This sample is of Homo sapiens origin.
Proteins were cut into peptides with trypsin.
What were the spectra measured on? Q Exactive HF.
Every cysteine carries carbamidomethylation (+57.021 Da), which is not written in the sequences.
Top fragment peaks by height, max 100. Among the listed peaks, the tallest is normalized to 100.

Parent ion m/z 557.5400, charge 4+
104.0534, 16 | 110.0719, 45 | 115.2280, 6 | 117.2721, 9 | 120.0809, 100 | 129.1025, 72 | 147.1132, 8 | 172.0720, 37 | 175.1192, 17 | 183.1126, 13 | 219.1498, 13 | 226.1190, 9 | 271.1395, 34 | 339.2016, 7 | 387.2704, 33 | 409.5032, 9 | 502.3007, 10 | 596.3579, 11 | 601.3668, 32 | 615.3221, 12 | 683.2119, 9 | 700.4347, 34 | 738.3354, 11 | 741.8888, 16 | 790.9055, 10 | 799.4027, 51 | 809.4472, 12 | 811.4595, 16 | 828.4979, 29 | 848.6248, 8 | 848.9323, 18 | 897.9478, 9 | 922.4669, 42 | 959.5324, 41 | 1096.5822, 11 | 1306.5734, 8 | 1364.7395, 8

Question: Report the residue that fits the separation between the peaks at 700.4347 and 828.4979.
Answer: With a residue mass of 128.0586, glutamine (Q) matches the gap of 128.0632.

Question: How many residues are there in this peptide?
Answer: It contains 19 residues.

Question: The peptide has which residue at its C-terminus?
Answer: R (arginine).

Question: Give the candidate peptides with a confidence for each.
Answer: INGVFVDKEEHMQVVDLVR, very likely, 90%

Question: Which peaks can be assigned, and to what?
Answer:
mz,ion
104.0534,immonium M
110.0719,immonium H
120.0809,immonium F
172.0720,int NG
175.1192,y1
271.1395,int NGV
387.2704,y3
502.3007,y4
601.3668,y5
615.3221,y15^3+
700.4347,y6
741.8888,y12^2+
799.4027,y13^2+
811.4595,y7-NH3
828.4979,y7
848.9323,y14^2+
922.4669,y15^2+
959.5324,y8
1096.5822,y9

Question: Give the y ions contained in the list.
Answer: y1, y3, y4, y5, y6, y7, y8, y9, y12, y13, y14 and y15.

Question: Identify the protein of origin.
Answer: Na(+)/H(+) exchange regulatory cofactor NHE-RF3 (PDZK1, Q5T2W1), residues 58 to 76.

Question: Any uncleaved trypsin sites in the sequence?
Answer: Uncut after K8; total 1.

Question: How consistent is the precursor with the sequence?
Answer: The calculated m/z comes out at 557.5439, for an error of -7.1 ppm.